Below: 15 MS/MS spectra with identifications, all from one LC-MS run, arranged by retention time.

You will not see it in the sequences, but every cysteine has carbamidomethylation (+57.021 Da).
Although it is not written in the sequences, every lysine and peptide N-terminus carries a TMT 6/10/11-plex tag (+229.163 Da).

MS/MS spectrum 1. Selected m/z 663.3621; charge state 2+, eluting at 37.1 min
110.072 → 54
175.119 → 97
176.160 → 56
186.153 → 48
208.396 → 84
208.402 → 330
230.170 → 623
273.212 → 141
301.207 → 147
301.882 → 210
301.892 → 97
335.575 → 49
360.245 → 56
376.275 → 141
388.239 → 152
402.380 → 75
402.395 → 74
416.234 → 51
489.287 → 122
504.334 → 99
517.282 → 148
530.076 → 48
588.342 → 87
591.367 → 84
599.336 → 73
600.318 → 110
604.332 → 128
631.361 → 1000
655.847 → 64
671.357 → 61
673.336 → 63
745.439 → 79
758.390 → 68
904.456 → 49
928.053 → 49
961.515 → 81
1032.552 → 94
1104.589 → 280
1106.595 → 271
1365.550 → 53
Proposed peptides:
#1 ASEM[+15.9949]ASQK (prob. 0.99)
Formula: C49[13C]8H98N12[15N]2O19S; Calculated monoisotopic mass: 1324.7062 Da; Precursor error: +2.6 ppm; Explained intensity: 56%
Ions assigned:
- 631.361: p-CH4SO^2
- 230.170: tag ion
- 388.239: b2
- 517.282: b3
- 301.207: b1
- 273.212: a1
- 376.275: y1
- 489.287: a3
- 600.318: b4-CH4SO
- 504.334: y2
- 591.367: y3
- 961.515: y7-CH4SO
- 745.439: y5-CH4SO
- 758.390: b6-CH4SO
- 671.357: b5-CH4SO
- 360.245: a2

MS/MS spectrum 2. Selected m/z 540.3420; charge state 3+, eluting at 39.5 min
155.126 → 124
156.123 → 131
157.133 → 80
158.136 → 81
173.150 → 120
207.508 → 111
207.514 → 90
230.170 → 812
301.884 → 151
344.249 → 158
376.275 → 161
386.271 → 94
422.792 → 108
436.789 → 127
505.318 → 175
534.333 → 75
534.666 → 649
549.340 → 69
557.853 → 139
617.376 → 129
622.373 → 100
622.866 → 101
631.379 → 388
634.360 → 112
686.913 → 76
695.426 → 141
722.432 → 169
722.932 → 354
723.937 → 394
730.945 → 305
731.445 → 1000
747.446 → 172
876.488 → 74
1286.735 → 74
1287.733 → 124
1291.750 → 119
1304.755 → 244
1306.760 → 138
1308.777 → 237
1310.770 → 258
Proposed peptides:
#1 RKELEEK (prob. 0.99)
Formula: C63[13C]12H130N15[15N]3O20; Calculated monoisotopic mass: 1618.0022 Da; Precursor error: +1.2 ppm; Explained intensity: 35%
Ions assigned:
- 230.170: tag ion
- 534.666: p-NH3^3
- 505.318: y2
- 747.446: y4
- 376.275: y1
- 557.853: b5^2
- 617.376: y6^2
- 436.789: b3^2
- 634.360: y3
- 622.373: b6^2
- 386.271: b1
- 534.333: p-H2O^3
- 876.488: y5
- 549.340: b5-NH3^2

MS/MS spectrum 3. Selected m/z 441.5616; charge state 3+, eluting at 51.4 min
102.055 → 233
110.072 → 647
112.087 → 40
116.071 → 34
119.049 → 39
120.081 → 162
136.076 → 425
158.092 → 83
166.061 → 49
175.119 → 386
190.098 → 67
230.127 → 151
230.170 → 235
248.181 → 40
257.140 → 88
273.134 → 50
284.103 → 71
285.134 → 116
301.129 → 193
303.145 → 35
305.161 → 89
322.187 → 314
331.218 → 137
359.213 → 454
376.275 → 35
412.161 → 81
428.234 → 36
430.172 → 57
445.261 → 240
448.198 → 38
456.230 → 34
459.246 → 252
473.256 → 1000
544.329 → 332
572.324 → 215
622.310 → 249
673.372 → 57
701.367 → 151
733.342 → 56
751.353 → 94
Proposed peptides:
#1 ENVEYHFR (prob. 0.99)
Formula: C57[13C]4H88N15[15N]O17; Calculated monoisotopic mass: 1321.6618 Da; Precursor error: +0.9 ppm; Explained intensity: 95%
Ions assigned:
- 473.256: b2
- 110.072: imm H
- 359.213: b1
- 136.076: imm Y
- 175.119: y1
- 544.329: a3
- 322.187: y2
- 459.246: y3
- 622.310: y4
- 445.261: a2
- 230.170: tag ion
- 102.055: imm E
- 572.324: b3
- 301.129: internal-YH
- 120.081: imm F
- 701.367: b4
- 230.127: y3^2
- 331.218: a1
- 285.134: internal-HF
- 751.353: y5
- 305.161: y2-NH3
- 257.140: internal-HF-CO
- 158.092: y1-NH3
- 412.161: internal-EYH-H2O
- 673.372: a4
- 430.172: internal-EYH
- 733.342: y5-H2O
- 273.134: internal-YH-CO
- 112.087: imm R-NH3
- 448.198: internal-YHF
- 303.145: y4-NH3^2
- 456.230: b2-NH3

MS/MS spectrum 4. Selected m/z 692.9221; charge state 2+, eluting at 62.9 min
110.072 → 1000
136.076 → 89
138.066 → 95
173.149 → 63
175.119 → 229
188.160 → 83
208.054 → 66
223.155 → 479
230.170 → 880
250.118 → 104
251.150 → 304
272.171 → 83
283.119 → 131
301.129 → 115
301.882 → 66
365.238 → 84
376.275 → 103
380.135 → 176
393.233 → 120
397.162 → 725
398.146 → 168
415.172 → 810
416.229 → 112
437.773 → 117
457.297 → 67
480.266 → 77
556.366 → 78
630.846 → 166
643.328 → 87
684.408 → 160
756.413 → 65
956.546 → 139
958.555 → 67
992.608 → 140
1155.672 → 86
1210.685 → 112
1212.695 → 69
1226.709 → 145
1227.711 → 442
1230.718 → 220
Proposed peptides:
#1 YSYLKPR (prob. 0.90)
Formula: C60[13C]8H107N13[15N]2O15; Calculated monoisotopic mass: 1383.8280 Da; Precursor error: +1.2 ppm; Explained intensity: 24%
Ions assigned:
- 230.170: tag ion
- 175.119: y1
- 684.408: p-NH3^2
- 992.608: y6
- 393.233: b1
- 136.076: imm Y
- 643.328: b3
- 365.238: a1
- 272.171: y2
- 480.266: b2
- 756.413: b4

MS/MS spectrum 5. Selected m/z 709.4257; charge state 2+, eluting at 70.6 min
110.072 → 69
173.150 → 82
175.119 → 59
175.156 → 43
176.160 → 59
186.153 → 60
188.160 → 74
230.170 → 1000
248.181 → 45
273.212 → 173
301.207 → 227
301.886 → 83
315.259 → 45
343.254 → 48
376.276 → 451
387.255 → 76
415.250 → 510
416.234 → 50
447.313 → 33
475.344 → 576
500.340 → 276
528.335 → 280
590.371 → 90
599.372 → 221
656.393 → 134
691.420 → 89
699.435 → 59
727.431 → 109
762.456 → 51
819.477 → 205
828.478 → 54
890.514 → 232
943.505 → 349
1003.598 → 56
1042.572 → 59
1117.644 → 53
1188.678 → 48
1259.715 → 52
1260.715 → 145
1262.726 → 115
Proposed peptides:
#1 ANIAGATDVK (prob. 0.99)
Formula: C56[13C]8H110N14[15N]2O19; Calculated monoisotopic mass: 1416.8342 Da; Precursor error: +1.8 ppm; Explained intensity: 83%
Ions assigned:
- 230.170: tag ion
- 475.344: y2
- 415.250: b2
- 376.276: y1
- 943.505: b8
- 528.335: b3
- 500.340: a3
- 890.514: y7
- 301.207: b1
- 599.372: b4
- 819.477: y6
- 273.212: a1
- 656.393: b5
- 727.431: b6
- 590.371: y3
- 691.420: y4
- 387.255: a2
- 1042.572: b9
- 699.435: a6
- 1003.598: y8
- 828.478: b7
- 1117.644: y9
- 762.456: y5

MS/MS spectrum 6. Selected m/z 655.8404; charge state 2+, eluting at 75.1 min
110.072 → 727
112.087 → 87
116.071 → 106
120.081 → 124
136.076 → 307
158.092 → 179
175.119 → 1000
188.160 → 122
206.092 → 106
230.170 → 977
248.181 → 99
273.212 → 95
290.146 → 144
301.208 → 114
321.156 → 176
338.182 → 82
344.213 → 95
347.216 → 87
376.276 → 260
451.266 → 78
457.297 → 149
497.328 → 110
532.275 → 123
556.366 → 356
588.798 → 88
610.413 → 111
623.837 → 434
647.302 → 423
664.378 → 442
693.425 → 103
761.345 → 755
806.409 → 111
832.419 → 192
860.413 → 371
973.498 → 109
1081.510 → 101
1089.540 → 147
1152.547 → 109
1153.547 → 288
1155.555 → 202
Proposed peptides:
#1 GGGMDNVLYR (prob. 0.99)
Formula: C53[13C]4H92N15[15N]O17S; Calculated monoisotopic mass: 1309.6652 Da; Precursor error: +0.8 ppm; Explained intensity: 56%
Ions assigned:
- 175.119: y1
- 230.170: tag ion
- 761.345: b6
- 664.378: y5
- 647.302: b5
- 860.413: b7
- 136.076: imm Y
- 832.419: a7
- 158.092: y1-NH3
- 321.156: y2-NH3
- 532.275: b4
- 973.498: b8
- 344.213: b2
- 112.087: imm R-NH3
- 338.182: y2
- 451.266: y3

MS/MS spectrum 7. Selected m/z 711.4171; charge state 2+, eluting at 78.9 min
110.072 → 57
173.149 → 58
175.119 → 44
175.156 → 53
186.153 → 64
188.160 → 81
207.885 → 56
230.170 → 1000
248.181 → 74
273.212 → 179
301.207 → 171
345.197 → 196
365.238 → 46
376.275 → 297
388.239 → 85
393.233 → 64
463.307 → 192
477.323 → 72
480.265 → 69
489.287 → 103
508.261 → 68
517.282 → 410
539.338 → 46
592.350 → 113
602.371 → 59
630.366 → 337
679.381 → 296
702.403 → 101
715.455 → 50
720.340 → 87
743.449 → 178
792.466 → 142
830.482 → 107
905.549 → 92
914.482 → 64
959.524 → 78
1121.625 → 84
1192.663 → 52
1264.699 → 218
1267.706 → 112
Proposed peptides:
#1 ASELISESK (prob. 0.99)
Formula: C56[13C]8H110N12[15N]2O21; Calculated monoisotopic mass: 1420.8179 Da; Precursor error: +1.2 ppm; Explained intensity: 70%
Ions assigned:
- 230.170: tag ion
- 517.282: b3
- 630.366: b4
- 376.275: y1
- 679.381: y4
- 463.307: y2
- 273.212: a1
- 743.449: b5
- 301.207: b1
- 792.466: y5
- 592.350: y3
- 830.482: b6
- 489.287: a3
- 905.549: y6
- 388.239: b2
- 1121.625: y8
- 959.524: b7
- 602.371: a4
- 715.455: a5

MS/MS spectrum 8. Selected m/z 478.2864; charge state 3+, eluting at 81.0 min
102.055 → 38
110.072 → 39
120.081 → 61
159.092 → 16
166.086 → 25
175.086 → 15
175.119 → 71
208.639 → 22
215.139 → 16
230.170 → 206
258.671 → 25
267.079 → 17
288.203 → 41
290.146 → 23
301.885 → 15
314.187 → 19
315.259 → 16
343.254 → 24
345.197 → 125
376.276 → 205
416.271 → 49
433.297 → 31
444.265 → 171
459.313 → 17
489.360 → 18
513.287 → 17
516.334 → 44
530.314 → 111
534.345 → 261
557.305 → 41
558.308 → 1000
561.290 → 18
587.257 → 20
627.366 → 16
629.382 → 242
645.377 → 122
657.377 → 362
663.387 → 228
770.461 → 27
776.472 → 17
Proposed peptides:
#1 DVNVIEGTK (prob. 0.99)
Formula: C57[13C]8H111N13[15N]2O20; Calculated monoisotopic mass: 1431.8339 Da; Precursor error: +2.4 ppm; Explained intensity: 85%
Ions assigned:
- 558.308: b3
- 657.377: b4
- 534.345: y3
- 629.382: a4
- 663.387: y4
- 230.170: tag ion
- 376.276: y1
- 444.265: b2
- 345.197: b1
- 645.377: y4-H2O
- 530.314: a3
- 416.271: a2
- 516.334: y3-H2O
- 102.055: imm E
- 770.461: b5
- 258.671: y3-H2O^2
- 459.313: y2-H2O
- 776.472: y5

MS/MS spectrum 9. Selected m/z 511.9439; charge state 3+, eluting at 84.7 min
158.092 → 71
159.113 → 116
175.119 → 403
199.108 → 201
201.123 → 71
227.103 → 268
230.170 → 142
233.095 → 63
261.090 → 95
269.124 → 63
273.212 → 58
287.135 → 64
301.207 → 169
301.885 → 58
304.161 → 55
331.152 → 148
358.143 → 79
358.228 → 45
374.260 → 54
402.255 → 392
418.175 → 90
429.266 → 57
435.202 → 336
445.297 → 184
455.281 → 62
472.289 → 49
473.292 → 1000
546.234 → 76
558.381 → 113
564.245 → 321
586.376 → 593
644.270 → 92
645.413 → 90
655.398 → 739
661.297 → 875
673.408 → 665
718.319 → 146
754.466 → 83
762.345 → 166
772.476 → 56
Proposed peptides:
#1 ATALSVTPEMER (prob. 0.99)
Formula: C62[13C]4H113N16[15N]O22S; Calculated monoisotopic mass: 1532.8071 Da; Precursor error: +1.8 ppm; Explained intensity: 94%
Ions assigned:
- 473.292: b3
- 661.297: y5
- 655.398: b5-H2O
- 673.408: b5
- 586.376: b4
- 175.119: y1
- 402.255: b2
- 435.202: y3
- 564.245: y4
- 227.103: internal-PE
- 199.108: internal-TP
- 445.297: a3
- 301.207: b1
- 762.345: y6
- 331.152: y5^2
- 230.170: tag ion
- 558.381: a4
- 261.090: internal-EM
- 644.270: y5-NH3
- 418.175: y3-NH3
- 645.413: a5
- 754.466: b6-H2O
- 358.143: internal-PEM
- 546.234: y4-H2O
- 158.092: y1-NH3
- 201.123: internal-LS
- 287.135: y2-NH3
- 233.095: internal-EM-CO
- 455.281: b3-H2O
- 273.212: a1
- 772.476: b6
- 304.161: y2
- 374.260: a2

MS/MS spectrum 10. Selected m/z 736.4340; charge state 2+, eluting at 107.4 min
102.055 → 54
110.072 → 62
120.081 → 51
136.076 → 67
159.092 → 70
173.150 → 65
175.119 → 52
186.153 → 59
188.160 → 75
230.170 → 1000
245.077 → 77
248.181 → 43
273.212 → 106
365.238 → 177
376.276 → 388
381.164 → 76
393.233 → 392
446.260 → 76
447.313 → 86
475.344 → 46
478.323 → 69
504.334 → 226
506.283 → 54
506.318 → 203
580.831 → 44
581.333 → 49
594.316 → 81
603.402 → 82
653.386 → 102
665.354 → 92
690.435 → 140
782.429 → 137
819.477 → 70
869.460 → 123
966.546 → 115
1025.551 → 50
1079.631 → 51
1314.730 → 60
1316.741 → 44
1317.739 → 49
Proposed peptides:
#1 YIFESVGAK (prob. 0.99)
Formula: C64[13C]8H112N12[15N]2O18; Calculated monoisotopic mass: 1470.8488 Da; Precursor error: +3.1 ppm; Explained intensity: 74%
Ions assigned:
- 230.170: tag ion
- 393.233: b1
- 376.276: y1
- 504.334: y3
- 506.318: b2
- 365.238: a1
- 690.435: y5
- 782.429: b4
- 869.460: b5
- 966.546: y7
- 653.386: b3
- 447.313: y2
- 603.402: y4
- 819.477: y6
- 478.323: a2
- 136.076: imm Y
- 102.055: imm E
- 1079.631: y8
- 120.081: imm F
- 1025.551: b7

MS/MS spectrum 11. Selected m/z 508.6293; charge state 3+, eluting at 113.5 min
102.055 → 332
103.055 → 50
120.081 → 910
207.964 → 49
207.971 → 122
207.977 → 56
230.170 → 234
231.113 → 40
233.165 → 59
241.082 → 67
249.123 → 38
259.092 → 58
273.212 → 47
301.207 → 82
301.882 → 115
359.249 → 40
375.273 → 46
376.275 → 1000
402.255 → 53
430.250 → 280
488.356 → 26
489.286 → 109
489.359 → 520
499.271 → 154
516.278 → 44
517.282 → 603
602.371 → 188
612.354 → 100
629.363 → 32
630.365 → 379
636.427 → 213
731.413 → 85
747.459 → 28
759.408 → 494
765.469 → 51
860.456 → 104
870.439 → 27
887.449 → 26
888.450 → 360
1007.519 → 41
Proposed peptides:
#1 AESLEEFIK (prob. 0.99)
Formula: C64[13C]8H116N12[15N]2O21; Calculated monoisotopic mass: 1522.8649 Da; Precursor error: +0.8 ppm; Explained intensity: 90%
Ions assigned:
- 376.275: y1
- 120.081: imm F
- 517.282: b3
- 489.359: y2
- 759.408: b5
- 630.365: b4
- 888.450: b6
- 102.055: imm E
- 430.250: b2
- 230.170: tag ion
- 636.427: y3
- 602.371: a4
- 499.271: b3-H2O
- 489.286: a3
- 860.456: a6
- 612.354: b4-H2O
- 731.413: a5
- 301.207: b1
- 241.082: internal-EE-H2O
- 259.092: internal-EE
- 402.255: a2
- 765.469: y4
- 273.212: a1
- 359.249: y1-NH3
- 747.459: y4-H2O
- 870.439: b6-H2O

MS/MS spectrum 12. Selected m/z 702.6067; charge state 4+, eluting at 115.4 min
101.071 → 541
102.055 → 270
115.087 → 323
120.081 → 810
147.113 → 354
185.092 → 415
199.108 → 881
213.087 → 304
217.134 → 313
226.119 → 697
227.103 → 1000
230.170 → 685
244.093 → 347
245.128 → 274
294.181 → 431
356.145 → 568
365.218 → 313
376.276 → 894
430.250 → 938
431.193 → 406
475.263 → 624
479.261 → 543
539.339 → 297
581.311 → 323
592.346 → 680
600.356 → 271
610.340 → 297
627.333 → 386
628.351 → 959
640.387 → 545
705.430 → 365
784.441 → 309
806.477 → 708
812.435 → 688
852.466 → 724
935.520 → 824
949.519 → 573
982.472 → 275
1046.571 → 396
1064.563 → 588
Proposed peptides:
#1 AEPTPSPQFPFADM[+15.9949]PPPDTYK (prob. 0.90)
Formula: C124[13C]8H193N25[15N]2O38S; Calculated monoisotopic mass: 2806.3930 Da; Precursor error: +1.7 ppm; Explained intensity: 48%
Ions assigned:
- 628.351: b4
- 430.250: b2
- 376.276: y1
- 120.081: imm F
- 852.466: y5
- 812.435: b6
- 230.170: tag ion
- 475.263: y6^2
- 949.519: y6
- 640.387: y3
- 101.071: imm Q
- 431.193: internal-PFAD
- 1046.571: y7
- 784.441: a6
- 539.339: y2
- 610.340: b4-H2O
- 600.356: a4
- 102.055: imm E

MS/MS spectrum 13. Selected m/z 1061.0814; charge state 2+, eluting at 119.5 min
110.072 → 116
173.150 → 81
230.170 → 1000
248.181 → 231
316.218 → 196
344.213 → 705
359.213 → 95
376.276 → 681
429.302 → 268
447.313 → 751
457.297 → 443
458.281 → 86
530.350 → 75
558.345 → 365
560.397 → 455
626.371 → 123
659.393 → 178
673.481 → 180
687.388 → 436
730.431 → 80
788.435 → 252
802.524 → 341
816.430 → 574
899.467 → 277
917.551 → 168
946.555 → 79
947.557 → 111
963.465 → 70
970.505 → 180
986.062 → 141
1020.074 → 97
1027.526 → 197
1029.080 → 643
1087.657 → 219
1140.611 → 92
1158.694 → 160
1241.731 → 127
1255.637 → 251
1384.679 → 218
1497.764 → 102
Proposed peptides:
#1 NLTEEM[+15.9949]AGLDEIIAK (prob. 0.99)
Formula: C86[13C]8H159N19[15N]2O31S; Calculated monoisotopic mass: 2120.1441 Da; Precursor error: +2.0 ppm; Explained intensity: 89%
Ions assigned:
- 230.170: tag ion
- 447.313: y2
- 344.213: b1
- 376.276: y1
- 1029.080: p-CH4SO^2
- 816.430: b5
- 560.397: y3
- 457.297: b2
- 687.388: b4
- 558.345: b3
- 802.524: y5
- 899.467: b6-CH4SO
- 429.302: a2
- 788.435: a5
- 1255.637: b10-CH4SO
- 1087.657: y8
- 1384.679: b11-CH4SO
- 1027.526: b8-CH4SO
- 316.218: a1
- 673.481: y4
- 970.505: b7-CH4SO
- 659.393: a4
- 917.551: y6
- 1158.694: y9
- 1241.731: y10-CH4SO
- 1497.764: b12-CH4SO
- 1140.611: b9-CH4SO
- 530.350: a3
- 963.465: b6

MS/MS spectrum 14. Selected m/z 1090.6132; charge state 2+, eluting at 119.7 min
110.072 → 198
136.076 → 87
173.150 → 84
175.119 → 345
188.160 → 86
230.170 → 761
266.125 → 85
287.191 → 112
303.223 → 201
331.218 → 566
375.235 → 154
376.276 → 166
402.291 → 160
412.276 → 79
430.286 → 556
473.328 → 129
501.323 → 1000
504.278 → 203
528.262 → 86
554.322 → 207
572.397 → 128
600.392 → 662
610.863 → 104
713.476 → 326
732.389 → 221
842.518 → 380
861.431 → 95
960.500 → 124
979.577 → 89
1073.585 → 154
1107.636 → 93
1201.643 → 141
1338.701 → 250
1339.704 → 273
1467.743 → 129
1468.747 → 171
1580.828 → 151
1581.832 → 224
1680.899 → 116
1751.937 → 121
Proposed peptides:
#1 TVAVLEHQLVEVEETVR (prob. 0.99)
Formula: C93[13C]4H163N24[15N]O31; Calculated monoisotopic mass: 2179.2051 Da; Precursor error: +3.1 ppm; Explained intensity: 91%
Ions assigned:
- 501.323: b3
- 230.170: tag ion
- 600.392: b4
- 331.218: b1
- 430.286: b2
- 842.518: b6
- 175.119: y1
- 713.476: b5
- 1339.704: y11 iso1
- 1338.701: y11
- 1581.832: y13 iso1
- 732.389: y6
- 554.322: b8^2
- 504.278: y4
- 303.223: a1
- 110.072: imm H
- 1468.747: y12 iso1
- 402.291: a2
- 375.235: y3
- 1073.585: y9
- 1580.828: y13
- 1201.643: y10
- 473.328: a3
- 1467.743: y12
- 572.397: a4
- 960.500: y8
- 610.863: b9^2
- 861.431: y7
- 1107.636: b8
- 979.577: b7
- 266.125: internal-HQ
- 412.276: b2-H2O

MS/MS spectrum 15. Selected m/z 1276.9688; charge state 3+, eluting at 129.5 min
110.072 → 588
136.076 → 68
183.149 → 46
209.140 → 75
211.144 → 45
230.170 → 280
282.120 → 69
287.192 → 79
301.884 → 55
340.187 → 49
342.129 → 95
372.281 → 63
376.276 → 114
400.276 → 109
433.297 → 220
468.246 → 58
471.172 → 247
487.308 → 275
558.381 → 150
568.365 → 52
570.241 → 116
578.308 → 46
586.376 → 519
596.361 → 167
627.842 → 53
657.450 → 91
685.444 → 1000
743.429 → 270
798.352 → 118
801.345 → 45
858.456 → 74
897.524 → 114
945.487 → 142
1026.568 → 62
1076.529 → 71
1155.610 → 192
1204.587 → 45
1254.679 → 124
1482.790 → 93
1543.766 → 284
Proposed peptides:
#1 GLSVVPDEEVIDMYEGSHVPLEQMSDFYGK (prob. 0.99)
Formula: C165[13C]8H264N36[15N]2O55S2; Calculated monoisotopic mass: 3827.8680 Da; Precursor error: +4.3 ppm; Explained intensity: 94%
Ions assigned:
- 685.444: b5
- 110.072: imm H
- 586.376: b4
- 1543.766: y11
- 230.170: tag ion
- 487.308: b3
- 743.429: y4
- 471.172: internal-PDEE
- 433.297: y2
- 1155.610: b9
- 596.361: y3
- 558.381: a4
- 945.487: y6
- 1254.679: b10
- 570.241: internal-PDEEV
- 897.524: b7
- 376.276: y1
- 400.276: b2
- 342.129: internal-PDE
- 1482.790: b12
- 657.450: a5
- 287.192: b1
- 858.456: y5
- 1076.529: y7
- 282.120: internal-GSH
- 136.076: imm Y
- 372.281: a2
- 1026.568: b8
- 468.246: internal-PLEQ
- 568.365: b4-H2O
- 340.187: internal-PLE
- 183.149: internal-PL-CO
- 211.144: internal-PL
- 1204.587: y8

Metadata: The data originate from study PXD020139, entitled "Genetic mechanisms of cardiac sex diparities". Taxon: Mus musculus. Hearts lysed with or without subcellular fractionation, reduced (TCEP), alkylated (CAM), methanol/chloroform precipitated, trypsin digested, TMT 10-plex labelled (adult) or label-free (e9.5), StageTip or high-pH reversed-phase fractionated into 10 fractions, LC-MS/MS on Q Exactive HF. Sample conditions: material: heart; mixed conditions: sexes and strains or genotypes in one TMT set; fraction: 3. Digestion protease: trypsin. The instrument was Q Exactive HF, and the fragmentation method was HCD.